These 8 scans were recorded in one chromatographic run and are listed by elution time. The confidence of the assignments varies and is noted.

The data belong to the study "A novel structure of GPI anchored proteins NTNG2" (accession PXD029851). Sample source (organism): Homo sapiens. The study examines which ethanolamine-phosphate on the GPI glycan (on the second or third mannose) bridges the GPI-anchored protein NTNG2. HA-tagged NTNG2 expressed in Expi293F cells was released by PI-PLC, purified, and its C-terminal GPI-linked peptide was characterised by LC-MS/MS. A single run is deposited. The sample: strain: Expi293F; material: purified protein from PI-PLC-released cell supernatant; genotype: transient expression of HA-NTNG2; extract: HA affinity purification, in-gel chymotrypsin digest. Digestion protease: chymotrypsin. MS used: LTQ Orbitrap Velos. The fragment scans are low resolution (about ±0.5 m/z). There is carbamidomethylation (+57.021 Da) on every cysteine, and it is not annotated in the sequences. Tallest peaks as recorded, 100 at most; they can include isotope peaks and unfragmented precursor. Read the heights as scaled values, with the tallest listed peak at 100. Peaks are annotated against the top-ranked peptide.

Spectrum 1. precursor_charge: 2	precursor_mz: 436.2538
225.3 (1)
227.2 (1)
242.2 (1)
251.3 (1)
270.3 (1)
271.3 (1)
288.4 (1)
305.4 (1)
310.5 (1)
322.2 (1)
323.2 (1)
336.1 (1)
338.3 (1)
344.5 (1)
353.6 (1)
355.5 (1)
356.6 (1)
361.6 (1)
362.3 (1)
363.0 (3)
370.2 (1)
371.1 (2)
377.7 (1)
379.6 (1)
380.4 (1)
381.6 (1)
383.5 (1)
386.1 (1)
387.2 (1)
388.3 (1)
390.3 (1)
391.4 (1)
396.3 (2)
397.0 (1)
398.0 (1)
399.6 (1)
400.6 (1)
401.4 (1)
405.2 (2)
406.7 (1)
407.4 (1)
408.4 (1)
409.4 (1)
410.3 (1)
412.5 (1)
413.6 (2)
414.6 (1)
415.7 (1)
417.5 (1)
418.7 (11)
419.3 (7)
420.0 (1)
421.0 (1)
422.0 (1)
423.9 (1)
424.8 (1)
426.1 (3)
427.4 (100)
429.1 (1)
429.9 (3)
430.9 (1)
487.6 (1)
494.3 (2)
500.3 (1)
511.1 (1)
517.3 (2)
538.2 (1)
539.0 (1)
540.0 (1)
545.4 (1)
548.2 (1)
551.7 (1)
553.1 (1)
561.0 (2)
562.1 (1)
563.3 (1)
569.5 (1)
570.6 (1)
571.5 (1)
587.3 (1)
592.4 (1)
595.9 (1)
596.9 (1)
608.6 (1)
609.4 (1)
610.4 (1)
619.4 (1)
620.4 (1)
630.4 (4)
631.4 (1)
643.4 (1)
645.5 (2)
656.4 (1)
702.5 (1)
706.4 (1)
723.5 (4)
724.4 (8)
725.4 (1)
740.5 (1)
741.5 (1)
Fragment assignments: -
Leading candidate: unknown

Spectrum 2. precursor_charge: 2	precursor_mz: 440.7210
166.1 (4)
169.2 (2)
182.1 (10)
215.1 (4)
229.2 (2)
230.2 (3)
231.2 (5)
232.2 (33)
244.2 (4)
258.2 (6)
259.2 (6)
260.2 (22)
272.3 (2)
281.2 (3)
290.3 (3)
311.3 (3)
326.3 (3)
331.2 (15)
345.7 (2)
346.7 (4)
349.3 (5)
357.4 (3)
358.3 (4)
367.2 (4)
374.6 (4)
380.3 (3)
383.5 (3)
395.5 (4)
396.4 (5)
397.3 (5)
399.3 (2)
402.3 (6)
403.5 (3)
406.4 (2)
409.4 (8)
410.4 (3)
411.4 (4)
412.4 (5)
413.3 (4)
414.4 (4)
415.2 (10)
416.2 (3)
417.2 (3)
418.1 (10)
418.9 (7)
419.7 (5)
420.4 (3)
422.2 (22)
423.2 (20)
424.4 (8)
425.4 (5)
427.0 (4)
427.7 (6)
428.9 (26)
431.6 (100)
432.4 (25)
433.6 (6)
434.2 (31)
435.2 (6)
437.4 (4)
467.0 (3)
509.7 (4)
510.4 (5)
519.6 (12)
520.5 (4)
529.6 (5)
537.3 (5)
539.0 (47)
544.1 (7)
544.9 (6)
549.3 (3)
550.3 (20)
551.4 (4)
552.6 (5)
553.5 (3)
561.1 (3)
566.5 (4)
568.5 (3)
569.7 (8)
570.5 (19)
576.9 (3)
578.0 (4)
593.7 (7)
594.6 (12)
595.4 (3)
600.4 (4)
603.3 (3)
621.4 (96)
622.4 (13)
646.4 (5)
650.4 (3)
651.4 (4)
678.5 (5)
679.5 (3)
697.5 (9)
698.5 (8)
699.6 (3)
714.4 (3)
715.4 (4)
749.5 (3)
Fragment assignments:
- 166.1: y1
- 281.2: y2
- 437.4: y3
- 550.3: y4
- 621.4: y5
- 260.2: b2
- 331.2: b3
- 600.4: b5
- 715.4: b6
- 697.5: b6-H2O
- 232.2: a2
- 431.6: prec-H2O++
- 551.4: y4 M+1
- 622.4: y5 M+1
Leading candidate: CVAIRDF
Estimated probability: 85%
Runners-up: anything else 15%
Order taken from the database: C1-V2

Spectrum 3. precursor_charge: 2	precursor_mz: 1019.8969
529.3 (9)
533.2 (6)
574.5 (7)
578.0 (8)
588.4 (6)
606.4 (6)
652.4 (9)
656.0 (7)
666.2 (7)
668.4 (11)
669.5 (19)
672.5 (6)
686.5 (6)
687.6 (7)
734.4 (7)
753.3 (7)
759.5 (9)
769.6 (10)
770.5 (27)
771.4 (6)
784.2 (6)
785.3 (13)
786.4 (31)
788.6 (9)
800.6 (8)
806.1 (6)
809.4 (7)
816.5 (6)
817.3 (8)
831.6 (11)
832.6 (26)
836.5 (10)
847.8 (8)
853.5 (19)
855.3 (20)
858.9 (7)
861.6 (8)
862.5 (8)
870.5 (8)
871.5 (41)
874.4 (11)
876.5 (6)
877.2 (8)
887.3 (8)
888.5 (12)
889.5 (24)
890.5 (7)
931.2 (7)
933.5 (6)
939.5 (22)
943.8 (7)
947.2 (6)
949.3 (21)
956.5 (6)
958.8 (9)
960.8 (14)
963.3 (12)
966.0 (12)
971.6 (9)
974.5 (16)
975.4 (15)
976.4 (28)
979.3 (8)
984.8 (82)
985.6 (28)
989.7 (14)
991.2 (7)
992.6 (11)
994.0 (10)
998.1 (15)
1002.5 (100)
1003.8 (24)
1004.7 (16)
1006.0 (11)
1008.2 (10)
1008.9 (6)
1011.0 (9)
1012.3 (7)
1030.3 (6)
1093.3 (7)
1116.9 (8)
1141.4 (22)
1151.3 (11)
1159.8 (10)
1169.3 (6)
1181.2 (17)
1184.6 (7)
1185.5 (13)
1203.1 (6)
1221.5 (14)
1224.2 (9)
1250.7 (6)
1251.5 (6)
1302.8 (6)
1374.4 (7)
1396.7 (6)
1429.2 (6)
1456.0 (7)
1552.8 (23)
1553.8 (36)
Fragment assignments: -
Leading candidate: not identified

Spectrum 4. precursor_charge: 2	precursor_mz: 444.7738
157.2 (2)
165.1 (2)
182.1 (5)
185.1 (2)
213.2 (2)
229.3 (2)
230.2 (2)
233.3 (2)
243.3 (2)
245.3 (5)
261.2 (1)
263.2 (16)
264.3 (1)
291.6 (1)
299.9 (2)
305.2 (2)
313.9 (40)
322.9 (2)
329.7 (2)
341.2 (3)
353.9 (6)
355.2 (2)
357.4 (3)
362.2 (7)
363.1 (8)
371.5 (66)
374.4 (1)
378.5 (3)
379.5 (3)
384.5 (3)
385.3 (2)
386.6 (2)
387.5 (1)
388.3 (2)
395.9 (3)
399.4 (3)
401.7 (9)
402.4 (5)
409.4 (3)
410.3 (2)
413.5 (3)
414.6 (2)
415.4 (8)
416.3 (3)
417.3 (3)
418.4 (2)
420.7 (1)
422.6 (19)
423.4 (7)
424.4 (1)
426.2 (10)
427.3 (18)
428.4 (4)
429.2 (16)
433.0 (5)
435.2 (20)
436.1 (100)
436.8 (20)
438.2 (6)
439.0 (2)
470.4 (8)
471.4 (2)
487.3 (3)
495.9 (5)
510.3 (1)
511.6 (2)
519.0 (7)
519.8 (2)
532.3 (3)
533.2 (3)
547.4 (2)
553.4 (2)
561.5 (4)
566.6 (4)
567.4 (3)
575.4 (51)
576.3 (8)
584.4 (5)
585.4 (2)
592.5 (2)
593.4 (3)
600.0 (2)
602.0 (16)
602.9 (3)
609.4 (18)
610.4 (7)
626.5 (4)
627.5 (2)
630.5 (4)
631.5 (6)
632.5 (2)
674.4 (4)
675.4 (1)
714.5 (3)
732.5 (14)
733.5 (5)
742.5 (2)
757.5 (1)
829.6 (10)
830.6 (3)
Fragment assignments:
- 263.2: y2
- 532.3: y4
- 631.5: y5
- 732.5: y6
- 357.4: b3
- 470.4: b4
- 626.5: b5
- 313.9: b5++
- 714.5: y6-H2O
- 609.4: b5-NH3
- 230.2: a2
- 436.1: prec-H2O++
- 471.4: b4 M+1
- 610.4: b5-NH3 M+1
- 627.5: b5 M+1
- 632.5: y5 M+1
- 733.5: y6 M+1
Leading candidate: RTVIRPF
Estimated probability: 95%
Runners-up: none close
Order taken from the database: P6-F7

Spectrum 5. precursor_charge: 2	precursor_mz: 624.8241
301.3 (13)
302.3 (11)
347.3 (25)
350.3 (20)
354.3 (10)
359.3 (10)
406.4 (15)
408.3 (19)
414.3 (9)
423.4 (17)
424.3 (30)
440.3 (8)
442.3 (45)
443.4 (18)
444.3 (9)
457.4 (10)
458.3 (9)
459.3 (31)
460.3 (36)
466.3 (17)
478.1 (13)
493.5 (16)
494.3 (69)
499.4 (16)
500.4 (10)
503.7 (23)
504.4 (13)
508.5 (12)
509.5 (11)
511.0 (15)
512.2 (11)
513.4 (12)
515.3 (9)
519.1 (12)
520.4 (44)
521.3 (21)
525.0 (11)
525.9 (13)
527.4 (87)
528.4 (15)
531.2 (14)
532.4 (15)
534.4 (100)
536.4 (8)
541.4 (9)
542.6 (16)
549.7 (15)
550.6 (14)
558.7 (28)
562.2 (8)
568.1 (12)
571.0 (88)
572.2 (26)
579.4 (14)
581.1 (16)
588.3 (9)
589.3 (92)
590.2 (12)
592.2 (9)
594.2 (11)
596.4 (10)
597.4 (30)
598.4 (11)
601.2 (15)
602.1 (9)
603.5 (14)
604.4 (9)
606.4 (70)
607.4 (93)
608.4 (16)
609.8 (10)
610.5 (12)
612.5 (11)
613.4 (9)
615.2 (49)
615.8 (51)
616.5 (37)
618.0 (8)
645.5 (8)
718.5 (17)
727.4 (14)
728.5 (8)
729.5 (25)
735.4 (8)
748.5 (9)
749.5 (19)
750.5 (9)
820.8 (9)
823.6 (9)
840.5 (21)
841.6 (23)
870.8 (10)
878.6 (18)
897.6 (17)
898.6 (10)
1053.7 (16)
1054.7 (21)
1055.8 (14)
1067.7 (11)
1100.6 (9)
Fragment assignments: -
Leading candidate: unassigned

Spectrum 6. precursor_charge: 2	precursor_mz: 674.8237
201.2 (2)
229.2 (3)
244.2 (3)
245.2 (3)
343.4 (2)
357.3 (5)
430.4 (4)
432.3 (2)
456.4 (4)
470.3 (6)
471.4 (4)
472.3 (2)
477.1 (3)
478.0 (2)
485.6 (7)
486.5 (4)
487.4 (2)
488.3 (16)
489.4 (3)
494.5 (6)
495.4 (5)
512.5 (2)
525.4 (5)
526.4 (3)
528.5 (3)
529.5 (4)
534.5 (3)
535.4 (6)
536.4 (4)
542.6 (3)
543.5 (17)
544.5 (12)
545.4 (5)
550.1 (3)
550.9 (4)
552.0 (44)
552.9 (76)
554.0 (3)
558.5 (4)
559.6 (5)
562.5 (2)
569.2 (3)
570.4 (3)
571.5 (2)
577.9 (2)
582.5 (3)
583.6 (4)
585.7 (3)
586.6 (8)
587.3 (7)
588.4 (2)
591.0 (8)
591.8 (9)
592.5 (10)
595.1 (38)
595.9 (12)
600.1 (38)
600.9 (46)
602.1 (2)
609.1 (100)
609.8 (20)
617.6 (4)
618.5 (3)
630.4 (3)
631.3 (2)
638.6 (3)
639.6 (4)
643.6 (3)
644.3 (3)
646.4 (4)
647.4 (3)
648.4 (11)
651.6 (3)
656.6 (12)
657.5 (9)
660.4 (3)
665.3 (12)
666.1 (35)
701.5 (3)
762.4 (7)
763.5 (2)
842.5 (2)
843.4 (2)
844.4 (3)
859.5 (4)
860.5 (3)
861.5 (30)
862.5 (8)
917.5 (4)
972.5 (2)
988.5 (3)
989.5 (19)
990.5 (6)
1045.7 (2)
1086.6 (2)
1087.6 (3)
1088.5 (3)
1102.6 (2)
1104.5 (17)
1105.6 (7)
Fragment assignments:
- 245.2: y2
- 488.3: y4
- 587.3: y5
- 701.5: y6
- 917.5: y8
- 1045.7: y9
- 432.3: b4
- 648.4: b6
- 762.4: b7
- 861.5: b8
- 989.5: b9
- 1104.5: b10
- 552.9: b10++
- 630.4: b6-H2O
- 843.4: b8-H2O
- 844.4: b8-NH3
- 972.5: b9-NH3
- 1086.6: b10-H2O
- 1087.6: b10-NH3
- 666.1: prec-H2O++
- 489.4: y4 M+1
- 588.4: y5 M+1
- 763.5: b7 M+1
- 862.5: b8 M+1
- 990.5: b9 M+1
- 1105.6: b10 M+1
Leading candidate: MGDKSENVQDLL
Estimated probability: 95%
Runners-up: none close
Order taken from the database: M1-D3, S5-E6

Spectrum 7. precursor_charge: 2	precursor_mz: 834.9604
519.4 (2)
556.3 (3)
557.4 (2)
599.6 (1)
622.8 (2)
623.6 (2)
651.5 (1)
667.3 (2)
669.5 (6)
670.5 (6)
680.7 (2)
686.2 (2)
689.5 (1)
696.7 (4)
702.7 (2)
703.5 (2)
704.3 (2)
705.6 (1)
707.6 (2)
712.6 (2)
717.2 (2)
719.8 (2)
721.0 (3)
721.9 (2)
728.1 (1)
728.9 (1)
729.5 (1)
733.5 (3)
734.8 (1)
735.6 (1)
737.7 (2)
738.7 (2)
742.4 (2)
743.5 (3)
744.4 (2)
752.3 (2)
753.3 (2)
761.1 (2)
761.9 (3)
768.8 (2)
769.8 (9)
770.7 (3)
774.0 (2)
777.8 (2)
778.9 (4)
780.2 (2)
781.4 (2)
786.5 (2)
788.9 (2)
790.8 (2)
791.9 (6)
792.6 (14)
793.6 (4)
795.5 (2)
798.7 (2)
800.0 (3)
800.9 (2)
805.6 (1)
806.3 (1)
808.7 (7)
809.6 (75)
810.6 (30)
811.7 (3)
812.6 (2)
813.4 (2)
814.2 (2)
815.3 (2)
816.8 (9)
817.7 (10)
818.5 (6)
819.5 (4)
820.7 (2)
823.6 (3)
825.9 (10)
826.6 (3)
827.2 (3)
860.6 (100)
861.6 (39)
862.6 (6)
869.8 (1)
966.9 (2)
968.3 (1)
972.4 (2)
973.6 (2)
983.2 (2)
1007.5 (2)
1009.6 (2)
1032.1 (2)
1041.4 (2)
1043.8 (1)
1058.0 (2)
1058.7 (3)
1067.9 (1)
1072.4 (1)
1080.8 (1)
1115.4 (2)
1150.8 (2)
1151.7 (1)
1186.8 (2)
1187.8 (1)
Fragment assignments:
- 519.4: y4
- 860.6: y7
- 809.6: b7
- 792.6: b7-NH3
- 825.9: prec-H2O++
- 793.6: b7-NH3 M+1
- 810.6: b7 M+1
- 861.6: y7 M+1
Leading candidate: LIQQNVIPPFCNLL
Estimated probability: 45%
Runners-up: anything else 55%

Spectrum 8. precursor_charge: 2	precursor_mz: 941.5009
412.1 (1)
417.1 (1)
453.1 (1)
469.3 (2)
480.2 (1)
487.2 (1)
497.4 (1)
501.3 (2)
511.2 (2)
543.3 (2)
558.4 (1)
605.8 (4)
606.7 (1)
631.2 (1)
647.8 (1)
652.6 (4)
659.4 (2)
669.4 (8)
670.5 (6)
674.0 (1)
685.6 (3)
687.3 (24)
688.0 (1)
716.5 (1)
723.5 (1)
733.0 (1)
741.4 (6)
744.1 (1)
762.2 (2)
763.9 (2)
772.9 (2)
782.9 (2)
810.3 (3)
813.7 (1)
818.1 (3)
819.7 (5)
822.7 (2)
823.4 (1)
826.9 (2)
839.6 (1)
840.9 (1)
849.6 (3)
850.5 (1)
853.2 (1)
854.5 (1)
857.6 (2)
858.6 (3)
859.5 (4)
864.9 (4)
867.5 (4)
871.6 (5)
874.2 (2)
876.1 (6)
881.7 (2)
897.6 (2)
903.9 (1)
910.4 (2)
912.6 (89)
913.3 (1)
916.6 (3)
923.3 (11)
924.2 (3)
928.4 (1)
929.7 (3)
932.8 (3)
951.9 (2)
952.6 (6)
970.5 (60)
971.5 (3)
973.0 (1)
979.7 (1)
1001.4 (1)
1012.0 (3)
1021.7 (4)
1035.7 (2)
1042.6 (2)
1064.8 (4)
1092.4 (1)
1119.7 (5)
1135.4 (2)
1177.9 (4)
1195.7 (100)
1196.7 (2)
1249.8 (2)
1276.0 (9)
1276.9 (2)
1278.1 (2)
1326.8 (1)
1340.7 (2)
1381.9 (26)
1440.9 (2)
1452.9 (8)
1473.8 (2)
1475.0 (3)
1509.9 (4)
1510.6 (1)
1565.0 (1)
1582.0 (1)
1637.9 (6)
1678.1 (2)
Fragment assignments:
- 912.6: y8
- 1195.7: y11
- 1381.9: y12
- 1452.9: y13
- 687.3: b6
- 970.5: b9
- 1509.9: b14
- 1637.9: b15
- 1177.9: y11-H2O
- 669.4: b6-H2O
- 952.6: b9-H2O
- 971.5: b9 M+1
- 1196.7: y11 M+1
Leading candidate: TQAEAWPSVPTDLLQLL
Estimated probability: 99%
Runners-up: none close
Order taken from the database: T1-E4, P7-V9, P10-L14